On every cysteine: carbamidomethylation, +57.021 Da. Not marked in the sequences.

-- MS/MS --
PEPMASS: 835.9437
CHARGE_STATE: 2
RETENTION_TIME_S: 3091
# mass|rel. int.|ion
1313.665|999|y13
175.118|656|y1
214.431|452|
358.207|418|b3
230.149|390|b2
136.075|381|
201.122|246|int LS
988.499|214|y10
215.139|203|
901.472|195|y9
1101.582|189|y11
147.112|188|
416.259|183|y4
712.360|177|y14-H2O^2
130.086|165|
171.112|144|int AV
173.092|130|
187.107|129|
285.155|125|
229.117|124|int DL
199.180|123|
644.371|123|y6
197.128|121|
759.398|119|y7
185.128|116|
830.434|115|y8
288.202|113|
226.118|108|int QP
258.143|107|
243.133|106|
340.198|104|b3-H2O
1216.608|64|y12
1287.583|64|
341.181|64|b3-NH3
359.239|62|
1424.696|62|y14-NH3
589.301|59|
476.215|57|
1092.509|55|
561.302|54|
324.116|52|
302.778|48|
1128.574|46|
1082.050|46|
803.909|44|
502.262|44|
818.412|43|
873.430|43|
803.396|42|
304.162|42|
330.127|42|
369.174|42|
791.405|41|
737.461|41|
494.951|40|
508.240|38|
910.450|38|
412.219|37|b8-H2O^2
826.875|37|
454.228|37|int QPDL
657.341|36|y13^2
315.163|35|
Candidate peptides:
#1 TKQPDLSAADLDAAVR (99%)
Molecular formula: C70H119N21O26
Precursor mass error: +5.6 ppm
Explained intensity: 57%
Backbone bonds with an ion: 11 of 15
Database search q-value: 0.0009
Neutral mass: 1669.873 Da
Residues whose order the peaks leave open: T1-K2, L11-D12, A13-V15

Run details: Proteolysis: trypsin. The mass spectrometer used for acquisition was Q Exactive.